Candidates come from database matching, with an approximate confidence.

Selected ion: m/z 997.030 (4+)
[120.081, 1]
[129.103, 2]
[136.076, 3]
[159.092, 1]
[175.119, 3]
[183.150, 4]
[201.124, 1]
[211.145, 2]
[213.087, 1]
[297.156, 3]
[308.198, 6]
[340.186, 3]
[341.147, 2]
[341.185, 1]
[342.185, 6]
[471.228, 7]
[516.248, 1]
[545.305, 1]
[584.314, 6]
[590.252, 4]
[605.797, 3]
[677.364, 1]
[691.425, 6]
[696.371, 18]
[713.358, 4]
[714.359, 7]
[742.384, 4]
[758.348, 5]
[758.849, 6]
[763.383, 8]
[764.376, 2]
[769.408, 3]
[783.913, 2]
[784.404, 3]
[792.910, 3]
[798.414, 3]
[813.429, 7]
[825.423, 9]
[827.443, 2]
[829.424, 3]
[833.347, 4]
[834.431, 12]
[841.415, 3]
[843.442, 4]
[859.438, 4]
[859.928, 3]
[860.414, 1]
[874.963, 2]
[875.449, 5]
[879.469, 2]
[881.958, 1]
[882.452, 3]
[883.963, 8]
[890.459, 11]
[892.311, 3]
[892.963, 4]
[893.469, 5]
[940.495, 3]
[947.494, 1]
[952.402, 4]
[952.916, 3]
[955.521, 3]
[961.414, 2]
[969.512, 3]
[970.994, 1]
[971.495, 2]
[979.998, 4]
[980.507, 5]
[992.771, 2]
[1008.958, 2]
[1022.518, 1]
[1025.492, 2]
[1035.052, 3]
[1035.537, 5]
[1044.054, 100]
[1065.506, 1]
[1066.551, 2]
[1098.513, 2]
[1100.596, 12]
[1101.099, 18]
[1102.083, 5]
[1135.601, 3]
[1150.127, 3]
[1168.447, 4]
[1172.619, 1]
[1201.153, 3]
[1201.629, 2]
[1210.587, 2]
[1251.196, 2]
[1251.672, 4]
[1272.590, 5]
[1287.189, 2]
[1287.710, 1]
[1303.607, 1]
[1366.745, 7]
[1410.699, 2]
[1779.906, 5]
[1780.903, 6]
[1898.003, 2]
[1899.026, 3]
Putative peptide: MPIEIEQKPAQFATTVLPPIPANSFQLESDFRQLK picked at isotope +1 (90%)
PTMs: none; Molecular formula: C182H287N45O53S; Theoretical neutral mass: 3983.0867 Da; From protein: RNA polymerase II-associated protein 3 (RPAP3, Q9H6T3); Residues: 526-560; Taxon: Homo sapiens
Peak annotations:
120.08,imm(F)
129.10,y1-18
183.15,PI-28 internal
201.12,TV internal
211.15,PI internal
297.16,PAQ internal
308.20,LPP internal
340.19,PIE internal
342.19,b3
471.23,b4
584.31,b5
691.43,y5
696.37,y18^3+
713.36,b6
714.36,b6 iso1
742.38,b13^2+
783.91,b14-18^2+
784.40,b14-17^2+
792.91,b14^2+
834.43,b15-18^2+
841.42,b7
843.44,b15^2+
881.96,y15-17^2+
882.45,y15-17^2+ iso1
883.96,b16-18^2+
890.46,y15^2+
892.96,b16^2+
893.47,y7
940.50,b17-18^2+
969.51,b8
1022.52,y8
1035.05,y18-18^2+
1035.54,y18-17^2+
1044.05,y18^2+
1066.55,b9
1100.60,y19^2+
1101.10,y19^2+ iso1
1135.60,y9
1150.13,y20^2+
1251.20,y22^2+
1287.71,b24^2+
1779.91,y15
1780.90,y15 iso1
1898.00,b17

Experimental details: The sample analysed here came from Homo sapiens. Enzymatic digestion was performed using trypsin. Frag. method: HCD.